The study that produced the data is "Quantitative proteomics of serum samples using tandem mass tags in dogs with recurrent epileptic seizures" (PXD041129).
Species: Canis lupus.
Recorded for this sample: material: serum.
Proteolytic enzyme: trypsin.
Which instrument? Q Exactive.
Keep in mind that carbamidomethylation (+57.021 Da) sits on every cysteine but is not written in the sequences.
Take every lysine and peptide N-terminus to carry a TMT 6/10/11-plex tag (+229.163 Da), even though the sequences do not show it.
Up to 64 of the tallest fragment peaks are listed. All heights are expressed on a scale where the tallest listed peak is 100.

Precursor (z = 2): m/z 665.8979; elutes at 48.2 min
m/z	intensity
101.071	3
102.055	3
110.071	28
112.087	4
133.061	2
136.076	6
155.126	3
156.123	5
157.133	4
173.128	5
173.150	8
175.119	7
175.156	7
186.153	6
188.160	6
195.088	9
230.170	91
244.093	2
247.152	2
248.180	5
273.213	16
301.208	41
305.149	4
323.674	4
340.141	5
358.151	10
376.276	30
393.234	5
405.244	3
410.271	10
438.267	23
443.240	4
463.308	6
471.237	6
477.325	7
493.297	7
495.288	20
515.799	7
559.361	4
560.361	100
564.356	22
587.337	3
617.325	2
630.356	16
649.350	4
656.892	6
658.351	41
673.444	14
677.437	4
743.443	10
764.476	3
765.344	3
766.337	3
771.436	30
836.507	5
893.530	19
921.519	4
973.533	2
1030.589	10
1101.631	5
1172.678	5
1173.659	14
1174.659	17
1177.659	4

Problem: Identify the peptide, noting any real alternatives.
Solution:
1. AHGYIPSK (almost certain)

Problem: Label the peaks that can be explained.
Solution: [(110.071, "imm(H)"), (136.076, "imm(Y)"), (195.088, "int HG"), (230.170, "whole tag"), (273.213, "a1"), (301.208, "b1"), (358.151, "int HGY"), (376.276, "y1"), (410.271, "a2"), (438.267, "b2"), (463.308, "y2"), (471.237, "int HGYI"), (495.288, "b3"), (515.799, "y7²⁺"), (560.361, "y3"), (630.356, "a4"), (656.892, "p-H2O²⁺"), (658.351, "b4"), (673.444, "y4"), (743.443, "a5"), (771.436, "b5"), (836.507, "y5"), (893.530, "y6"), (1030.589, "y7")]

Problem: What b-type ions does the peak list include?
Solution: b1, b2, b3, b4 and b5.

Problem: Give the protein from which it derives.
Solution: Plasminogen (Q8WMR1), residues 119 to 126; the same sequence is also encoded elsewhere (other genes: 1).